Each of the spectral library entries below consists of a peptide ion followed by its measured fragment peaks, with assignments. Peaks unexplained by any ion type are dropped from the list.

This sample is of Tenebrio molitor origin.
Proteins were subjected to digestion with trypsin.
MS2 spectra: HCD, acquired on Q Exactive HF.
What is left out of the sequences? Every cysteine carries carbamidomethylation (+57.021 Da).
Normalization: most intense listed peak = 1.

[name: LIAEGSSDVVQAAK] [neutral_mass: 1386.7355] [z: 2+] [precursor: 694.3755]
M/Z;Relative;ion
129.102;0.43;y1-H2O
130.087;0.11;y1-NH3
147.113;0.22;y1
173.092;0.13;internal AE-CO
185.128;0.05;internal IA
199.181;1.00;a2
201.087;0.16;internal AE
218.150;0.07;y2
227.175;0.53;b2
228.134;0.04;internal VQ
258.108;0.06;internal AEG
289.187;0.09;y3
298.213;0.13;b3
327.203;0.06;internal VVQ
399.238;0.04;y4-H2O
417.246;0.17;y4
516.314;0.18;y5
615.383;0.11;y6
685.364;0.04;precursor-H2O++
730.415;0.06;y7
817.445;0.13;y8
904.475;0.11;y9
943.488;0.05;y10-H2O
961.496;0.45;y10
1072.527;0.07;y11-H2O
1090.539;0.20;y11
1161.575;0.52;y12
Reliability: secure

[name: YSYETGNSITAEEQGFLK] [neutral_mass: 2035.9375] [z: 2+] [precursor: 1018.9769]
M/Z;Relative;ion
120.081;0.06;immonium F
129.103;0.15;y1-H2O
130.087;0.05;y1-NH3
136.076;1.00;immonium Y
147.113;0.14;y1
223.108;0.18;a2
233.092;0.08;b2-H2O
251.103;0.24;b2
260.197;0.11;y2
265.118;0.11;internal YE-CO
293.113;0.26;internal YE
376.150;0.08;internal YET-H2O
380.145;0.11;internal SYE
394.161;0.08;internal YET
396.155;0.24;b3-H2O
407.265;0.06;y3
414.165;0.06;b3
464.288;0.23;y4
515.213;0.06;a4
543.206;0.09;b4
575.322;0.07;y5-NH3
592.346;0.16;y5
721.391;0.20;y6
832.416;0.04;y7-H2O
850.433;0.20;y7
921.469;0.27;y8
1022.516;0.69;y9
1135.604;0.22;y10
1222.632;0.25;y11
1336.678;0.11;y12
1376.676;0.05;y13-NH3
1393.699;0.29;y13
1477.732;0.07;y14-NH3
1494.747;0.26;y14
1623.796;0.08;y15
Reliability: secure

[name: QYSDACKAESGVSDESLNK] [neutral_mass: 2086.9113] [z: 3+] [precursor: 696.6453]
M/Z;Relative;ion
129.102;1.00;y1-H2O
130.087;0.10;y1-NH3
136.076;0.19;immonium Y
147.113;0.17;y1
244.129;0.12;y2-NH3
261.156;0.22;y2
264.134;0.20;a2
274.118;0.08;b2-H2O
461.270;0.14;y4
476.179;0.09;b4-H2O
477.166;0.08;b4-NH3
547.219;0.09;b5-H2O
548.205;0.09;b5-NH3
590.321;0.13;y5
690.644;0.14;precursor-H2O+++
705.340;0.12;y6
792.374;0.45;y7
898.902;0.09;y17++
907.365;0.09;b8-NH3
948.466;0.12;y9
1036.409;0.19;b9-NH3
1164.534;0.10;y11
1235.576;0.12;y12
Reliability: secure

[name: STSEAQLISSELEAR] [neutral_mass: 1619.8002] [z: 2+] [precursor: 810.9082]
M/Z;Relative;ion
171.076;0.11;b2-H2O
175.119;0.28;y1
189.087;0.12;b2
246.156;0.20;y2
258.108;0.15;b3-H2O
288.118;0.16;internal SEA
387.150;0.13;b4-H2O
488.286;0.12;y4
699.328;0.11;b7-H2O
704.360;0.27;y6
717.341;0.15;b7
791.390;1.00;y7
904.475;0.85;y8
1017.561;0.60;y9
1128.585;0.10;y10-NH3
1145.618;0.37;y10
1216.652;0.30;y11
Reliability: secure

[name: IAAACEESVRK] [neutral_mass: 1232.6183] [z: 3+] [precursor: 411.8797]
M/Z;Relative;ion
115.087;0.66;internal AA-CO
129.103;0.45;y1-H2O
130.086;0.23;y1-NH3
133.044;0.44;immonium C(cam)
143.082;0.72;internal AA
147.113;0.33;y1
157.134;0.72;a2
185.129;0.38;b2
204.081;0.06;internal AC-CO
214.119;0.15;internal AAA
232.076;0.23;internal AC
290.080;0.18;internal CE
303.112;0.16;internal AAC
303.215;0.12;y2
402.282;0.11;y3
445.211;0.11;y7-H2O++
445.706;0.13;y7-NH3++
454.220;0.94;y7++
489.316;0.45;y4
489.738;0.89;y8++
525.258;0.51;y9++
560.776;0.56;y10++
600.344;0.08;y5-H2O
618.360;0.69;y5
730.379;0.12;y6-NH3
747.402;1.00;y6
907.428;0.66;y7
978.470;0.38;y8
Reliability: secure